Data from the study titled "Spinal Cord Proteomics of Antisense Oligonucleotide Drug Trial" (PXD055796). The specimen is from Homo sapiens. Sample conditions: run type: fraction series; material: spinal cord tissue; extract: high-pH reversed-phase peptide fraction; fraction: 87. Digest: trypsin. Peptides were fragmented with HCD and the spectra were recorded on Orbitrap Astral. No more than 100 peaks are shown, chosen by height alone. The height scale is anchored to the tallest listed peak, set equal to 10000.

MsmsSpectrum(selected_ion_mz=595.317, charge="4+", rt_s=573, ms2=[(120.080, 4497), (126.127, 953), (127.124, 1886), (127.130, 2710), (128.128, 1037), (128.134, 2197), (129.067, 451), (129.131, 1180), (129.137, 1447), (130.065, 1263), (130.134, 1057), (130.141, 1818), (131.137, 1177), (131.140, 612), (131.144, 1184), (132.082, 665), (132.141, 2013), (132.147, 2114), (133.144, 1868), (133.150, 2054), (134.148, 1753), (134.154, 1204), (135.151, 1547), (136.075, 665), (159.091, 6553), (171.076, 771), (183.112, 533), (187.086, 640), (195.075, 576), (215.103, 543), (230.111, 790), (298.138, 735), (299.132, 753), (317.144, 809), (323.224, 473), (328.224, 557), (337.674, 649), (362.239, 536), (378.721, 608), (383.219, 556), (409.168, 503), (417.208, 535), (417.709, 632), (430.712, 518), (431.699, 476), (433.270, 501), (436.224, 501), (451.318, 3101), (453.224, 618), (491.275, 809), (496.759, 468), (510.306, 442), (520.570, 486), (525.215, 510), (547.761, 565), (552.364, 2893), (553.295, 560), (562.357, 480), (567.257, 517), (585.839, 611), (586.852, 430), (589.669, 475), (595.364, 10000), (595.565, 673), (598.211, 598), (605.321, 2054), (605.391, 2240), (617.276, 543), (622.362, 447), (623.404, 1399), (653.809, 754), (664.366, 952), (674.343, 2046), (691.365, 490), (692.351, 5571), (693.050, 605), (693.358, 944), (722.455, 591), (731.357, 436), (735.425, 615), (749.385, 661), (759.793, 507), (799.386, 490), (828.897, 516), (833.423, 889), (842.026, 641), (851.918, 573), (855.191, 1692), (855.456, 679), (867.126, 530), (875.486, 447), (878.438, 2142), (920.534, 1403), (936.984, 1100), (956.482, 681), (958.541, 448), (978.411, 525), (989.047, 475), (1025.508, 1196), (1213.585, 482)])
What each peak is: 120.080: immonium F; 126.127: tag reporter; 127.124: tag reporter; 127.130: tag reporter; 128.128: tag reporter; 128.134: tag reporter; 129.131: tag reporter; 129.137: tag reporter; 130.134: tag reporter; 130.141: tag reporter; 131.137: tag reporter; 131.140: tag reporter; 131.144: tag reporter; 132.141: tag reporter; 132.147: tag reporter; 133.144: tag reporter; 133.150: tag reporter; 134.148: tag reporter; 134.154: tag reporter; 135.151: tag reporter; 159.091: immonium W; 215.103: int. VD; 230.111: int. TQ; 299.132: int. STQ-H2O; 317.144: int. STQ; 362.239: b1; 451.318: y1; 491.275: b2; 510.306: y7-H2O++; 552.364: y2; 605.321: b3; 605.391: y3-H2O; 623.404: y3; 674.343: b4-H2O; 692.351: b4; 693.358: b4 M+1; 878.438: b5; 920.534: y6-H2O; 1025.508: b6; 1213.585: b8
Candidate sequences:
  (+304.21)-GENSWFSTQVDTVATK(+304.21), high, 99%
Share of listed intensity explained: 61%; Source protein: Amino acid transporter heavy chain SLC3A2 (SLC3A2, P08195); Position in protein: 314-329; Residues the ladder does not order: S7-T8, Q9-V13